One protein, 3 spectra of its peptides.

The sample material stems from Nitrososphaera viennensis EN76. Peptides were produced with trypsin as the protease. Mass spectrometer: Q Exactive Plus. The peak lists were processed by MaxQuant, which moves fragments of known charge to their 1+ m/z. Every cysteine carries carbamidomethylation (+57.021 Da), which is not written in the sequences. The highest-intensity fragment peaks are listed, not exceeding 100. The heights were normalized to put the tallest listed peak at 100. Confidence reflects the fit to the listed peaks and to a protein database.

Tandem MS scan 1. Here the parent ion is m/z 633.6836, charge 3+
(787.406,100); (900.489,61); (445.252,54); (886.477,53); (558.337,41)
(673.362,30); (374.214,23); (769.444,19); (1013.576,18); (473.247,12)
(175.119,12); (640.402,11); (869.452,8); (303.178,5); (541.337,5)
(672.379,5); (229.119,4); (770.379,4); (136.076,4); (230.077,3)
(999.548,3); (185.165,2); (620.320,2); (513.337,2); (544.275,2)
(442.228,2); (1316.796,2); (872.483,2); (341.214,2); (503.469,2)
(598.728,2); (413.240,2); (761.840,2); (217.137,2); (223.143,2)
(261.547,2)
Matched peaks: y1 (175.119); b2 (229.119); ND internal (230.077); y2 (303.178); y3 (374.214); ALVE internal (413.240); b8-NH3++ (442.228); y4 (445.252); a5 (513.337); b5 (541.337); y5 (558.337); b6 (640.402); y6 (673.362); b7 (769.444); y7-NH3 (770.379); y7 (787.406); y8-NH3 (869.452); y8 (886.477); b8 (900.489); y9 (999.548); b9 (1013.576)
Possible identities:
1. LDKALVEMIVNDLAAQR (near certain, 99%)

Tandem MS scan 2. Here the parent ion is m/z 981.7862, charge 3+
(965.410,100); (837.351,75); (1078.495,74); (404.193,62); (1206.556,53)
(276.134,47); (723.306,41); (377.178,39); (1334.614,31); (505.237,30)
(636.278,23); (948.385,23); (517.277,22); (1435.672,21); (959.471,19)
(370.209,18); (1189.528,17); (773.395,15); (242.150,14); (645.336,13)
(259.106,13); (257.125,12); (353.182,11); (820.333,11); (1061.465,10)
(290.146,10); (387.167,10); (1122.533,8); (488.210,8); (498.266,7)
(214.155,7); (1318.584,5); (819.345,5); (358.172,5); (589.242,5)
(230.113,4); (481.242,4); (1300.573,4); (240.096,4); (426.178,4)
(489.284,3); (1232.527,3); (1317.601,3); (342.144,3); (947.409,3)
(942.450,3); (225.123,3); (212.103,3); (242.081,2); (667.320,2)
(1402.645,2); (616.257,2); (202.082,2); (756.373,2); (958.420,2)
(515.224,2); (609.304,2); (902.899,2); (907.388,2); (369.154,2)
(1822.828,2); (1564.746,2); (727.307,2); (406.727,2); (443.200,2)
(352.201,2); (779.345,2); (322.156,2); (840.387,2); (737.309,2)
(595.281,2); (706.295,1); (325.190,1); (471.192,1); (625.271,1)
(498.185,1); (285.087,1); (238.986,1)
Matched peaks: SN internal (202.082); QT-H2O internal (212.103); QI-CO internal (214.155); QT internal (230.113); QI internal (242.150); QQ internal (257.125); b2-NH3 (259.106); b2 (276.134); y2 (290.146); QTQ internal (358.172); QQI internal (370.209); y3 (377.178); b3-NH3 (387.167); b3 (404.193); y4-NH3 (488.210); a4 (489.284); QQIQ internal (498.266); y4 (505.237); b4 (517.277); y5 (636.278); b5 (645.336); y6 (723.306); b6-NH3 (756.373); b6 (773.395); y7-H2O (819.345); y7-NH3 (820.333); y7 (837.351); y16-NH3++ (902.899); b7-NH3 (942.450); y8-H2O (947.409); y8-NH3 (948.385); b7 (959.471); y8 (965.410); y9-NH3 (1061.465); y9 (1078.495); b8 (1122.533); y10-NH3 (1189.528); y10 (1206.556); y11 (1334.614); y12 (1435.672)
Possible identities:
1. FQQIQQWYSNGQTQQLQNSMQSDR (near certain, 99%)

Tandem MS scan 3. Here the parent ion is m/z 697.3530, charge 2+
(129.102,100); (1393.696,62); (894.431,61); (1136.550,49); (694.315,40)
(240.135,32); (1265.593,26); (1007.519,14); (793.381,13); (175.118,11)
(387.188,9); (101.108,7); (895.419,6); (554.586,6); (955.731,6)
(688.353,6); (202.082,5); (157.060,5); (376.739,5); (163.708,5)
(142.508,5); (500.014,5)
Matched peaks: a1 (101.108); y1 (175.118); b2-H2O (240.135); b3 (387.188); p-H2O++ (688.353); y6 (694.315); y7 (793.381); y8 (894.431); y9 (1007.519); y10 (1136.550); y11 (1265.593); p (1393.696)
Possible identities:
1. KEELTVTETGMR (near certain, 99%)

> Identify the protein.
Uncharacterized protein (NVIE_020970, A0A060HLJ3).

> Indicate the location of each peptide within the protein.
LDKALVEMIVNDLAAQR (33-49), KEELTVTETGMR (64-75), FQQIQQWYSNGQTQQLQNSMQSDR (88-111).

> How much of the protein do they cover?
Of 190 residues, they cover 53 (28%).